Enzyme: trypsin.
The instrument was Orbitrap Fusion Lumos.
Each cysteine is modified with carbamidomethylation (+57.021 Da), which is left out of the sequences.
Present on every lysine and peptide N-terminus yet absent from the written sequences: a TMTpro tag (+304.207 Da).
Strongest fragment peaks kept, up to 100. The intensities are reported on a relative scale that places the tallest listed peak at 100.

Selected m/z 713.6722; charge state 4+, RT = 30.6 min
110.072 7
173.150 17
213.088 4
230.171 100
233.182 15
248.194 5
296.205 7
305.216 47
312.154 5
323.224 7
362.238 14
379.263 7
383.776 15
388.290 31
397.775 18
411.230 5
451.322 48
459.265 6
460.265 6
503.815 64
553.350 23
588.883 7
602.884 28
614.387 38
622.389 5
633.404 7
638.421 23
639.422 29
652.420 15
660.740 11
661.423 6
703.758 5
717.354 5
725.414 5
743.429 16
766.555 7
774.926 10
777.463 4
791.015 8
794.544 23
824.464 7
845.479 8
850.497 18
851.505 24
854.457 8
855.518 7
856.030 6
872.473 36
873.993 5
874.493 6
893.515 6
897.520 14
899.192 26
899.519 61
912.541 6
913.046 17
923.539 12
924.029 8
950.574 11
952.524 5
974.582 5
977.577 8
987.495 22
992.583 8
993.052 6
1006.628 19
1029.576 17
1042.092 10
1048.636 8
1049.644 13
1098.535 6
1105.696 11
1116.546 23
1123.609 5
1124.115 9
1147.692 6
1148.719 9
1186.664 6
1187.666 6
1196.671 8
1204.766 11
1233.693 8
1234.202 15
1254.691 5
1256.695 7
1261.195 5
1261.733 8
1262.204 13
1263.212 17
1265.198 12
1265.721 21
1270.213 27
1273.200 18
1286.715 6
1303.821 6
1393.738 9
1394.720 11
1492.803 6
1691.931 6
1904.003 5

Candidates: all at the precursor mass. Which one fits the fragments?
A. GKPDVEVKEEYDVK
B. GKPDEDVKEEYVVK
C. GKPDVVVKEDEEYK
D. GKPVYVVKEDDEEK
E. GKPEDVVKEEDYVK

Pick C, GKPDVVVKEDEEYK. Tally of matched b and y ions: 11 for A, 8 for B, 25 for C, 5 for D and 5 for E.

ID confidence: almost certain, 99%
Peak labels: 503.82 is b4++; 451.32 is y1+; 305.22 is tag ion; 614.39 is y2+; 872.47 is y4+; 602.88 is b6++; 794.54 is b2+; 1116.55 is y6+; 553.35 is b5++; 987.50 is y5+; 1006.63 is b4+; 397.78 is b2++; 1029.58 is y12++; 743.43 is y3+; 652.42 is b7++; 362.24 is b1+; 923.54 is y10++; 1204.77 is b6+; 1105.70 is b5+; 660.74 is b10+++; 774.93 is y7++; 854.46 is y4-H2O+; 766.56 is a2+; 824.46 is y8++; 874.49 is y9++ isotope; 1303.82 is b7+; 661.42 is int(VKE); 1098.54 is y6-H2O+; 725.41 is y3-H2O+; 312.15 is int(PDV); 703.76 is b11+++; 622.39 is b9+++; 873.99 is y9++